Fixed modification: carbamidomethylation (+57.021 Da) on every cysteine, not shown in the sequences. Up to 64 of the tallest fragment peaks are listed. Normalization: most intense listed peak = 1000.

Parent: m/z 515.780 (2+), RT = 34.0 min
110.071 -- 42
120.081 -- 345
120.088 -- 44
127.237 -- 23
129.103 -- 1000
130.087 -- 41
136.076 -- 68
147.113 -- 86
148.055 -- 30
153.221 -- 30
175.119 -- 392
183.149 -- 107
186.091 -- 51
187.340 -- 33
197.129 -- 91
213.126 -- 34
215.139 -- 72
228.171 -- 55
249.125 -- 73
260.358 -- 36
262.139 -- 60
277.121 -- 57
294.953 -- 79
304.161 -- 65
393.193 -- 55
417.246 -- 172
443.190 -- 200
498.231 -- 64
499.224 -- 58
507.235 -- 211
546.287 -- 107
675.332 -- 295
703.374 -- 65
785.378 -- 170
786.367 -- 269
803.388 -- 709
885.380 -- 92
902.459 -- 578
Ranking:
1. KVQEEIER: 99%
Mods: none
Theoretical neutral mass: 1029.5455 Da
Explained intensity: 48%
Residues the ladder does not order: none
Labelled peaks:
110.071 -- 42 "?"
120.081 -- 345 "?"
120.088 -- 44 "?"
127.237 -- 23 "?"
129.103 -- 1000 "?"
130.087 -- 41 "?"
136.076 -- 68 "?"
147.113 -- 86 "?"
148.055 -- 30 "?"
153.221 -- 30 "?"
175.119 -- 392 "y1"
183.149 -- 107 "?"
186.091 -- 51 "?"
187.340 -- 33 "?"
197.129 -- 91 "?"
213.126 -- 34 "?"
215.139 -- 72 "?"
228.171 -- 55 "b2"
249.125 -- 73 "?"
260.358 -- 36 "?"
262.139 -- 60 "?"
277.121 -- 57 "?"
294.953 -- 79 "?"
304.161 -- 65 "y2"
393.193 -- 55 "y6-H2O++"
417.246 -- 172 "y3"
443.190 -- 200 "?"
498.231 -- 64 "?"
499.224 -- 58 "?"
507.235 -- 211 "?"
546.287 -- 107 "y4"
675.332 -- 295 "y5"
703.374 -- 65 "?"
785.378 -- 170 "y6-H2O"
786.367 -- 269 "y6-NH3"
803.388 -- 709 "y6"
885.380 -- 92 "?"
902.459 -- 578 "y7"

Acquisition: The material is from Homo sapiens. Acquired with HCD fragmentation.